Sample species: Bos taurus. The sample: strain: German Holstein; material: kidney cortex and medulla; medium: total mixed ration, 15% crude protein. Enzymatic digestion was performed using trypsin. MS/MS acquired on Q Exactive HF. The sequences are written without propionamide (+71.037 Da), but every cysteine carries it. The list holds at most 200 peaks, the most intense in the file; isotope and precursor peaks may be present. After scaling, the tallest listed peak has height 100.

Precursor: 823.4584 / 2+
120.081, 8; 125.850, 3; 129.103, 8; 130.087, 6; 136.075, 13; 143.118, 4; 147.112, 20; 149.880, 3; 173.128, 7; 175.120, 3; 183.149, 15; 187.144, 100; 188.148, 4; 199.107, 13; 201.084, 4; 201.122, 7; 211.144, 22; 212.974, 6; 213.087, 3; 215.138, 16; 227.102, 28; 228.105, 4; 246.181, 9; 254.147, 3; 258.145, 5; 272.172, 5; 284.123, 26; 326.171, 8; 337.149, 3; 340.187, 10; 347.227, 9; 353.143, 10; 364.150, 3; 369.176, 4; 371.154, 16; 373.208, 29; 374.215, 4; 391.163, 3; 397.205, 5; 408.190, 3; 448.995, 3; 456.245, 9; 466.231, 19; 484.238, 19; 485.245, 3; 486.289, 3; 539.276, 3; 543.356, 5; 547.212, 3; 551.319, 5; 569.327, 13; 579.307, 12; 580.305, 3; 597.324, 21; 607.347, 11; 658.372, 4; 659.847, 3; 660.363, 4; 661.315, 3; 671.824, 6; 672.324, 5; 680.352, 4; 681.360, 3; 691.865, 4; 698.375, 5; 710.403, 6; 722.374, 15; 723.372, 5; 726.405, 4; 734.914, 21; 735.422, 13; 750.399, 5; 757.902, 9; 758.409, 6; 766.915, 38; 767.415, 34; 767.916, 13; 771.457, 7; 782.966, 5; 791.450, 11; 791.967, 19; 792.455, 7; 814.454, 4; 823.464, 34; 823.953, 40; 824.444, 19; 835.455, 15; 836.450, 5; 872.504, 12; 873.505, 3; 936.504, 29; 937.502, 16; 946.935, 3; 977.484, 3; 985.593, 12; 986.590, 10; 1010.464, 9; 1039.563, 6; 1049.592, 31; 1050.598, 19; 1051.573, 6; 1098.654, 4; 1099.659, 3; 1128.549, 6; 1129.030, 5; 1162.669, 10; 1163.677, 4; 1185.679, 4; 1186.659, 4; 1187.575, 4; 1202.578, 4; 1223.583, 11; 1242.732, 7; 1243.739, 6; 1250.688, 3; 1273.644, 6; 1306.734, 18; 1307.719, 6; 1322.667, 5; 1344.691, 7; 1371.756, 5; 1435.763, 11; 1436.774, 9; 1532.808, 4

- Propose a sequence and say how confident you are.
  #1 IPEGSILTLDM(+15.99)LTVK	high

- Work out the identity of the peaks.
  [(766.915, "y14^2"), (767.415, "y14^2 isotope"), (1049.592, "y9"), (936.504, "y8"), (284.123, "int(PEG)"), (211.144, "b2"), (597.324, "b6"), (734.914, "y14-64^2"), (147.112, "y1"), (484.238, "b5"), (1050.598, "y9 isotope"), (466.231, "b5-18"), (1306.734, "y12"), (937.502, "y8 isotope"), (371.154, "int(PEGS)"), (183.149, "a2"), (722.374, "y6"), (835.455, "y7"), (735.422, "y14-64^2 isotope"), (767.916, "y14^2 2nd isotope"), (569.327, "a6"), (985.593, "y9-64"), (872.504, "y8-64"), (579.307, "b6-18"), (607.347, "y5"), (1435.763, "y13"), (986.590, "y9-64 isotope"), (340.187, "b3"), (1162.669, "y10"), (1436.774, "y13 isotope"), (456.245, "a5"), (757.902, "y14-18^2"), (347.227, "y3"), (246.181, "y2"), (129.103, "y1-18"), (771.457, "y7-64"), (1242.732, "y12-64"), (1243.739, "y12-64 isotope"), (758.409, "y14-18^2 isotope"), (1039.563, "b10"), (130.087, "y1-17"), (710.403, "b7"), (723.372, "y6 isotope"), (258.145, "int(GSI)"), (397.205, "b4"), (658.372, "y6-64"), (1163.677, "y10 isotope"), (1532.808, "y14"), (814.454, "precursor-18^2"), (873.505, "y8-64 isotope"), (485.245, "b5 isotope"), (580.305, "b6-18 isotope")]
Likely co-fragmented peptide: TISGGYAEYALAADHTVYTLPEK [z=3] - b2 215.138, y3 373.208, y4 486.289, y6 750.399, y11 1273.644